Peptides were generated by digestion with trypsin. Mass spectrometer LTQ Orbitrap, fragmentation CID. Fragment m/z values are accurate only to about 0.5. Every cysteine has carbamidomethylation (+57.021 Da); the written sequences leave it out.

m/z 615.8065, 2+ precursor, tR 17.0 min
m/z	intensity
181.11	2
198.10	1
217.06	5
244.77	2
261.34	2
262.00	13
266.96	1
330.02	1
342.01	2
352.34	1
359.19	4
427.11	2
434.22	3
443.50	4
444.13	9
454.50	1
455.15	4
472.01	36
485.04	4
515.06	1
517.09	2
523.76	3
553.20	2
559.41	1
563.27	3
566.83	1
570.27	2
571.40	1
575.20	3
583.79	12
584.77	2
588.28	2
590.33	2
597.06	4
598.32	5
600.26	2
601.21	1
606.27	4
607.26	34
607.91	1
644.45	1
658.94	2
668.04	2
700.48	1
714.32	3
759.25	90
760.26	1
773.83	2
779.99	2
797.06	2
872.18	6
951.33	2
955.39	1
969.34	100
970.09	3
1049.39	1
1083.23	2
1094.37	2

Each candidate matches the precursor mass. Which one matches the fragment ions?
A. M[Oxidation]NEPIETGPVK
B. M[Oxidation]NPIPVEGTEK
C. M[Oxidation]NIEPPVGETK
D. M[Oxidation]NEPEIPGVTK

B, M[Oxidation]NPIPVEGTEK. How many b and y ions match? 5 for A, 13 for B, 8 for C and 4 for D.

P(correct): 0.99
Peaks accounted for:
262.00: b2+
434.22: y4+
444.13: a4+
455.15: b4-NH3+
472.01: b4+
485.04: y9++
563.27: y5+
668.04: b6+
759.25: y7+
760.26: y7+ 13C
872.18: y8+
951.33: y9-H2O+
969.34: y9+
1083.23: y10+